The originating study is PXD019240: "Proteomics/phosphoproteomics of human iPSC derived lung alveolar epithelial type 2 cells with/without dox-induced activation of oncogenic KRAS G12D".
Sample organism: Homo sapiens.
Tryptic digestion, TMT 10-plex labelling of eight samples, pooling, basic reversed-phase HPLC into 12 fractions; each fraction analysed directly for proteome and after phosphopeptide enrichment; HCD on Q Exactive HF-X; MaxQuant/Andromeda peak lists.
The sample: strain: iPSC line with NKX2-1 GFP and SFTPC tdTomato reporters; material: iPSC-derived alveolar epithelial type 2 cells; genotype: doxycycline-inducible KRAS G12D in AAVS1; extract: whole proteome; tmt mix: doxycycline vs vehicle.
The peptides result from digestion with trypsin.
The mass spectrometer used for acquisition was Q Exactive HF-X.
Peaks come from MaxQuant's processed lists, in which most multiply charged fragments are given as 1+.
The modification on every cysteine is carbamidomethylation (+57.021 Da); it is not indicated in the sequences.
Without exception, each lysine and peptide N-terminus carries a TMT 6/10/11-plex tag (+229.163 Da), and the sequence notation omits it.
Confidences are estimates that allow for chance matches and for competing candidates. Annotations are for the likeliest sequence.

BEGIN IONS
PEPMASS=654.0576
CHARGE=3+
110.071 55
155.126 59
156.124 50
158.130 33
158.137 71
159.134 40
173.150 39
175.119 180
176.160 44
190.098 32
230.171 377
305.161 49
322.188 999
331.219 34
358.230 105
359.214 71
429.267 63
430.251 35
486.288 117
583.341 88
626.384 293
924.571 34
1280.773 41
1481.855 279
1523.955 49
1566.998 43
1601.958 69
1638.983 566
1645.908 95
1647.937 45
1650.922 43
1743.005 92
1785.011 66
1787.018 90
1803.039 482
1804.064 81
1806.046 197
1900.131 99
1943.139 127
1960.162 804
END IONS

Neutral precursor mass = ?
The value is 1959.151 Da, the product of (m/z − 1.00728) and 3.

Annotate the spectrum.
- y1, 175.119
- y2, 322.188
- y9, 1601.958
- b1, 359.214
- b2, 430.251
- b4, 924.571
- b7, 1523.955
- b8, 1638.983
- y2-NH3, 305.161
- a1, 331.219
- parent, 1960.162
- Imm-H, 110.071
- whole tag, 230.171

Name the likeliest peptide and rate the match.
EAHKLKEDFR [confident, 99%]

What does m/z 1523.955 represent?
The ion at m/z 1523.955 is b7, corresponding to the first 7 residues (EAHKLKE), charge 1+.